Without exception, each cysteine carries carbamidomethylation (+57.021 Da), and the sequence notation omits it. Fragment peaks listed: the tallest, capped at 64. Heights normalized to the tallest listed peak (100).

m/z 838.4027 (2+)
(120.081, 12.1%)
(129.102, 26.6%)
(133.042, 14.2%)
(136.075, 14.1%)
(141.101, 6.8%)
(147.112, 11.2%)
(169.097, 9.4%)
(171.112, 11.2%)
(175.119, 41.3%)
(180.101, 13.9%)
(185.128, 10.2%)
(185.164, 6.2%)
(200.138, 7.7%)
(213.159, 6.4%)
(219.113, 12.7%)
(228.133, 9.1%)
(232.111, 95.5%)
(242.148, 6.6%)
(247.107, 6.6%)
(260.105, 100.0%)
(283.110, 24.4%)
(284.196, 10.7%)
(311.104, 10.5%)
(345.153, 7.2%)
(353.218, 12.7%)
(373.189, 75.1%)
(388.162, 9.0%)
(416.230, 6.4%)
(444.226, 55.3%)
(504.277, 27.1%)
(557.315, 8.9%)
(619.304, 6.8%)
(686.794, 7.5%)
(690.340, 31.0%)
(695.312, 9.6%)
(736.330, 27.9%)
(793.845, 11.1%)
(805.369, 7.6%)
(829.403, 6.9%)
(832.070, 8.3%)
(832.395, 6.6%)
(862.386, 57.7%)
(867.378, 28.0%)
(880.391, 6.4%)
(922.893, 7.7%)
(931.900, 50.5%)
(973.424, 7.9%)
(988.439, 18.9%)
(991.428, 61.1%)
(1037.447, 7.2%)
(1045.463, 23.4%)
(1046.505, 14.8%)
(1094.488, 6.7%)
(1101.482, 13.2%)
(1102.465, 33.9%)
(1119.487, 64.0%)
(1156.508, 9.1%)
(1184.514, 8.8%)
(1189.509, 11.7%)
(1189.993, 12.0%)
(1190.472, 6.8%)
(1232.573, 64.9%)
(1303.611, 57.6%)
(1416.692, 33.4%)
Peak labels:
y1 +R	175.119
y4 +TLD	504.277
y5 +D	619.304
y6 +A	690.340
y7 +D	805.369
y8 +G	862.386
y9 +E	991.428
y10 +Q	1119.487
y11 +L	1232.573
y12 +A	1303.611
y13 +L	1416.692
b2 +CV	260.105
b3 +L	373.189
b4 +A	444.226
b5 +L	557.315
y9-H2O	973.424
y10-H2O	1101.482
y10-NH3	1102.465
a1	133.042
a2	232.111
a4	416.230
int(LA)	185.128
int(VL-CO)	185.164
int(VL)	213.159
int(LQ)	242.148
int(VLA)	284.196
What it could be:
1) CVLALQEGDADTLDR (near certain)
Theoretical neutral mass: 1674.7883 Da; Precursor mass error: +1.5 ppm; Intensity explained: 65%; Backbone bonds with an ion: 11 of 14; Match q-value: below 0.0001; Neutral mass: 1674.791 Da; Residues the ladder does not order: C1-V2, T12-D14

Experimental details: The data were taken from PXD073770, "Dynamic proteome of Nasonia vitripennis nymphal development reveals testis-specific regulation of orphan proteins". Material from Nasonia vitripennis was analysed. Digestion was done with trypsin. Acquisition was done on Q Exactive HF.